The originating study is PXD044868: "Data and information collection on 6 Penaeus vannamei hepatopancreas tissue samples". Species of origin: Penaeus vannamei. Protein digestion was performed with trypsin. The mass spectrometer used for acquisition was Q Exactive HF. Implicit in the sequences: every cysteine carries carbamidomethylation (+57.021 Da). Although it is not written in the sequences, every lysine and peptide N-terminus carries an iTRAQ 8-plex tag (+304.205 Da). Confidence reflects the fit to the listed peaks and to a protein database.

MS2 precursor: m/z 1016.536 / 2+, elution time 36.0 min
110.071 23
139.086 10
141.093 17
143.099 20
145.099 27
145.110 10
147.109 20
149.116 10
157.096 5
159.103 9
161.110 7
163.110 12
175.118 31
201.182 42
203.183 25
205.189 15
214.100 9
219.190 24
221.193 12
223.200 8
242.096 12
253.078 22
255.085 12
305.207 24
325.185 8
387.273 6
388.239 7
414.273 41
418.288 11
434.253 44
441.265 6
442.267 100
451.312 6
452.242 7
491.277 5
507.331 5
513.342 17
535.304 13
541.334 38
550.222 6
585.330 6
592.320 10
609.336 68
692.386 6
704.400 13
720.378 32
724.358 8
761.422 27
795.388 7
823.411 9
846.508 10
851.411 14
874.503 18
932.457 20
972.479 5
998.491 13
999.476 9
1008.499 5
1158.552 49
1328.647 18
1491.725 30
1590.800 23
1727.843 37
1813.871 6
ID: HVYGIPEHADSFSLR
Probability: 99%
Mods: only the fixed ones; Chemical formula: C85[13C]7H138N25[15N]O26; Explained intensity: 48%; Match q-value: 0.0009; Species: Penaeus vannamei; Observed mass: 2031.057 Da
Assigned peaks: 442.27 is b1, 609.34 is y5, 1158.55 is y10, 414.27 is a1, 541.33 is b2, 175.12 is y1, 1491.73 is y13, 761.42 is b4, 1590.80 is y14, 110.07 is Imm-H, 932.46 is y8, 1328.65 is y12, 874.50 is b5, 513.34 is a2, 704.40 is b3, 592.32 is y5-NH3, 846.51 is a5, 724.36 is y6, 795.39 is y7, 550.22 is internal-PEHAD